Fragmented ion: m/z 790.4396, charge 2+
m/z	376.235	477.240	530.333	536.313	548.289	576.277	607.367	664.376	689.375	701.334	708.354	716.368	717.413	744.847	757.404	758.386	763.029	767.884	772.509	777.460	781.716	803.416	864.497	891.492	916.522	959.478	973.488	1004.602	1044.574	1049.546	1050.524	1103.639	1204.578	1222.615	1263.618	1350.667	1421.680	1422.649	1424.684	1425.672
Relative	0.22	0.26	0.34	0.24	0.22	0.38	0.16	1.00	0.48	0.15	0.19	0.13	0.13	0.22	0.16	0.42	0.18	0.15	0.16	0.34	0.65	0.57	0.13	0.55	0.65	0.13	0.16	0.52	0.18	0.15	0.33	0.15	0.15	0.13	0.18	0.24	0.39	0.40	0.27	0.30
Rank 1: (tmt)-SC(cam)VLNIGAC(cam)K(tmt) [firm]
Modified residues: a TMT 6/10/11-plex tag on the N-terminus, carbamidomethylation on C2, carbamidomethylation on C9 and a TMT 6/10/11-plex tag on K10; Monoisotopic mass: 1578.8628 Da; Backbone bonds with an ion: 8 of 9; Protein's organism: Homo sapiens; Observed mass: 1578.865 Da; Residues whose order the peaks leave open: S1-C2
Peaks accounted for: 536.313 y2; 607.367 y3; 664.376 y4; 777.460 y5; 891.492 y6; 1004.602 y7; 1103.639 y8; 477.240 b2; 689.375 b4; 803.416 b5; 916.522 b6; 1044.574 b8; 1204.578 b9; 548.289 a3

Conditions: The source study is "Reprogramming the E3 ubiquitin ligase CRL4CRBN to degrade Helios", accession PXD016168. Source species: Homo sapiens. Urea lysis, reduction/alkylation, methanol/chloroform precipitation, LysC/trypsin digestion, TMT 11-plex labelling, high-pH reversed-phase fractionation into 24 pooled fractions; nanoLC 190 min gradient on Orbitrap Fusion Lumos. The sample: run type: fraction series; strain: Jurkat; material: cells; health: T-cell acute lymphoblastic leukemia cell line; time: 4 hours; tmt channels: vehicle (DMSO) x3, ALV1 1 µM, ALV2 1 µM; fraction: 1. Digest: trypsin. For these measurements the instrument was Orbitrap Fusion Lumos and fragmentation was done by CID.